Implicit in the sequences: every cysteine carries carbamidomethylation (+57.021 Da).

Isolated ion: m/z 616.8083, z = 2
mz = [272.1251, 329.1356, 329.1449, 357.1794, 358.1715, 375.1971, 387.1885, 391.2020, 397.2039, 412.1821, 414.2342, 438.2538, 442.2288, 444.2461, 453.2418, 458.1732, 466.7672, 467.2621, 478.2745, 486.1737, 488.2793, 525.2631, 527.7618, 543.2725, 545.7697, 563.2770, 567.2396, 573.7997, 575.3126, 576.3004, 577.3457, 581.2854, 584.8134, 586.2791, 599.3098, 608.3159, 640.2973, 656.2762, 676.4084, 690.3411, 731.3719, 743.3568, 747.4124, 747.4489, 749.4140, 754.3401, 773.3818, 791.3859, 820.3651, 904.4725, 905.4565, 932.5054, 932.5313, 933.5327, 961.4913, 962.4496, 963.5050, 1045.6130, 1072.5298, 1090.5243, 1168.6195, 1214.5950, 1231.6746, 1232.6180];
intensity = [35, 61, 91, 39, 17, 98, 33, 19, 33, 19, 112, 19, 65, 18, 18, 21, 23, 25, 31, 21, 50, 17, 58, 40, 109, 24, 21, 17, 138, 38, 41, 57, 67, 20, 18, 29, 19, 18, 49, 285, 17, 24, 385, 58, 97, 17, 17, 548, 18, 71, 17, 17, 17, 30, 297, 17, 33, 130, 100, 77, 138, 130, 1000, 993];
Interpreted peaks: 375.1971 y3+ +AER; 488.2793 y4+ +I; 575.3126 y5+ +S; 690.3411 y6+ +D; 791.3859 y7+ +T; 904.4725 y8+ +L; 961.4913 y9+ +G; 1090.5243 y10+ +E; 545.7697 y10++; 581.2854 y11++ +A; 272.1251 b3+ +AAE; 329.1449 b4+ +G; 442.2288 b5+ +L; 543.2725 b6+ +T; 358.1715 y3-NH3+; 773.3818 y7-H2O+; 387.1885 y7-H2O++; 1072.5298 y10-H2O+; 525.2631 b6-H2O+; 640.2973 b7-H2O+; 414.2342 a5+
Plausible peptides:
  AAEGLTDSIAER - 99%
Elemental formula: C50H85N15O21
Calculated mass: 1231.6044 Da
Mass error: -1.9 ppm
Share of listed intensity explained: 37%
Backbone bonds with an ion: 9 of 11
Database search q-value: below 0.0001
Protein: Cytidylate kinase (cmk, B2UPF4)
Position in protein: 156-167
Order not shown by the fragments: A10-R12

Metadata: The sample material stems from Akkermansia muciniphila ATCC BAA-835. Conditions of this sample: strain: ATCC BAA-835; treatment: monoculture; medium: BHI base medium; material: cell pellet; time: 24 h. Enzymatic digestion was performed using trypsin. Analysis was carried out on timsTOF Pro.